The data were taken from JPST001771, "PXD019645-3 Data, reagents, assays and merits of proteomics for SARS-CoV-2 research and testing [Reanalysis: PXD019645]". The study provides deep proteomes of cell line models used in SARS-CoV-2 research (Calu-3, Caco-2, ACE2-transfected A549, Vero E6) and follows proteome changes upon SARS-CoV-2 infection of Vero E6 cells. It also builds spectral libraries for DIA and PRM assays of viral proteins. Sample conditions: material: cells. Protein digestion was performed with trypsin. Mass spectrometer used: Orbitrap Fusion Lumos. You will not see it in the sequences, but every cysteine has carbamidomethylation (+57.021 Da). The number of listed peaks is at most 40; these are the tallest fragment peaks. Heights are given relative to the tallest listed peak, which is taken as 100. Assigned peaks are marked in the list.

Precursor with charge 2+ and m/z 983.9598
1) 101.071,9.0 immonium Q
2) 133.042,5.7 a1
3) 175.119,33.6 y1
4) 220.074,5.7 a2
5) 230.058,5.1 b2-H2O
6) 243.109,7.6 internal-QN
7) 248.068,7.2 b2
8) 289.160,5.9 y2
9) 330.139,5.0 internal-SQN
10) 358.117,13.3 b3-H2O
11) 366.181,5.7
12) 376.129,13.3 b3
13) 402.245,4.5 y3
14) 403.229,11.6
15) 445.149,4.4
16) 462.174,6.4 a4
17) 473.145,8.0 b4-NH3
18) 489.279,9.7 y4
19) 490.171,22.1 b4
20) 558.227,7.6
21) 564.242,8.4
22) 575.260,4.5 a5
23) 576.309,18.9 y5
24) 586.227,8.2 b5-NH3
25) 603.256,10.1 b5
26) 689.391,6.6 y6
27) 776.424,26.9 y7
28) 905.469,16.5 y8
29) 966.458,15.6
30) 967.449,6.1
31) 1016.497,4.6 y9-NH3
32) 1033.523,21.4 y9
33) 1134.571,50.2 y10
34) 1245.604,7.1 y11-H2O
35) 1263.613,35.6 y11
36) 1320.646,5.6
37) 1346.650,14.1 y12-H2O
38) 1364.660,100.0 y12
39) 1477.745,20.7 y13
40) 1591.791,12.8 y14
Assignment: CSQNITETQESLSSLNR (very high)
Elemental formula: C77H131N25O33S
Monoisotopic mass: 1965.9062 Da
Mass error: -0.6 ppm
Backbone bonds with an ion: 15 of 16
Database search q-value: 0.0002